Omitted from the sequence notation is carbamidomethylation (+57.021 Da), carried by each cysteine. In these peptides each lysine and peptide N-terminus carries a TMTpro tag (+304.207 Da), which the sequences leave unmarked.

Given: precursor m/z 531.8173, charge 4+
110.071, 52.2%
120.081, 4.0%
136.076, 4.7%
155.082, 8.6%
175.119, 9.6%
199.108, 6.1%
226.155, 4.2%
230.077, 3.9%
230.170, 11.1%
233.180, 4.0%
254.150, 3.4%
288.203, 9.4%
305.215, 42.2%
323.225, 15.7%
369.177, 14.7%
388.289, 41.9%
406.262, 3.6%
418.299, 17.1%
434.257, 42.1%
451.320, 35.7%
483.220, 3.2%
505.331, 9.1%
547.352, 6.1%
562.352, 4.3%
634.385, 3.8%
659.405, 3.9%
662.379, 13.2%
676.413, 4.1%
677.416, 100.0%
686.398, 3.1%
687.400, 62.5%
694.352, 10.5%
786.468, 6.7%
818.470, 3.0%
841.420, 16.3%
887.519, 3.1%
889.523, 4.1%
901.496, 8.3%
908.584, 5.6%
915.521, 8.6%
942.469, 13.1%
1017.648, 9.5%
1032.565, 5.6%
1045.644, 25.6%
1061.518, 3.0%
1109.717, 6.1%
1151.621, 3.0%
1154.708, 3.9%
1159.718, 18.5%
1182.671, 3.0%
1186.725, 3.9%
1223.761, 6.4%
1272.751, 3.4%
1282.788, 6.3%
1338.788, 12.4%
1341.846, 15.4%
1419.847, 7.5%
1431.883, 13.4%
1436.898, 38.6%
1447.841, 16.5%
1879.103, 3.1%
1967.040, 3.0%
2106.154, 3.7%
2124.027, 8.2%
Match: EVPGVDNKPEK (confidence 0.99)
Modified residues: only the fixed ones | Elemental formula: C76[13C]21H161N17[15N]6O28 | Share of listed intensity explained: 48% | Bonds covered: 7 of 10 | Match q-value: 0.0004 | From protein: Adhesion G protein-coupled receptor B1 (Adgrb1, C0HL12) | Precursor neutral mass: 2123.240 Da | Residues the ladder does not order: V2-G4, P9-E10
Peaks accounted for: y1 at 451.320 | y3 at 677.416 | y4 at 1109.717 | y5 at 1223.761 | y6 at 1338.788 | b1 at 434.257 | b4 at 687.400 | b5 at 786.468 | b6 at 901.496 | b8 at 1447.841 | y2-H2O at 562.352 | y3-H2O at 659.405 | y7-H2O at 1419.847 | a1 at 406.262 | a2 at 505.331 | internal VPG at 254.150 | internal PGVD at 369.177 | internal PGVDN at 483.220 | internal DNK at 662.379 | internal PGVDNK at 915.521 | whole tag at 305.215

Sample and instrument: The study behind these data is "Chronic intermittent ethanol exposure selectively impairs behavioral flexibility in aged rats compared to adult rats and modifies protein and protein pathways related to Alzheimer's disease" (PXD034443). Species sampled: Rattus norvegicus. Conditions of this sample: material: hippocampus; time: young adult (8 weeks old at start); tmt mix: ethanol gavage and water gavage rats; fraction: 1. Digestion protease: trypsin. Spectrometer: Q Exactive HF.